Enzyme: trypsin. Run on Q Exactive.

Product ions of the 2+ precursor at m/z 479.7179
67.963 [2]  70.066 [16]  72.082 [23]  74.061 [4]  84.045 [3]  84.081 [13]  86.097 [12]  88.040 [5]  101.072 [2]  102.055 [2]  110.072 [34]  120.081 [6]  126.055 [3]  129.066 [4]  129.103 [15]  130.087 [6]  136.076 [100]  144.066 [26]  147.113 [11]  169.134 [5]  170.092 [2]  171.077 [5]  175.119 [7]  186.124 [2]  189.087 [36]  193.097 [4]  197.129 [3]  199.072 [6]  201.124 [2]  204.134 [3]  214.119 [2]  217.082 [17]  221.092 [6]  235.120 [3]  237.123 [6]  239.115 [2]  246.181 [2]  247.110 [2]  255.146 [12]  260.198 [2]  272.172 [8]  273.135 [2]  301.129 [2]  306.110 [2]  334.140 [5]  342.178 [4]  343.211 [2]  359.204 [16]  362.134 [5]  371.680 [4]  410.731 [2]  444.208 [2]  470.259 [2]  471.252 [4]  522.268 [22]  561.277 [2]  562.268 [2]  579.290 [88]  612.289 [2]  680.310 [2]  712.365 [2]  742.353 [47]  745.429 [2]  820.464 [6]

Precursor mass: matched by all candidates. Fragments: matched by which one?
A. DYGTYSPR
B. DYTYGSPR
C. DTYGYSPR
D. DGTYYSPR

Chosen: C (DTYGYSPR). Looking at matched b and y ions, we get 4 for A, 4 for B, 8 for C and 4 for D.

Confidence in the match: 0.99
Interpreted peaks: immonium P (70.066) | immonium T (74.061) | a1 (88.040) | immonium Y (136.076) | y1 (175.119) | a2 (189.087) | int YG-28 (193.097) | b2-18 (199.072) | b2 (217.082) | int YG (221.092) | y2-17 (255.146) | y2 (272.172) | y3-17 (342.178) | y3 (359.204) | b3-18 (362.134) | y6^2 (371.680) | y4 (522.268) | y5-18 (561.277) | y5-17 (562.268) | y5 (579.290) | y6 (742.353)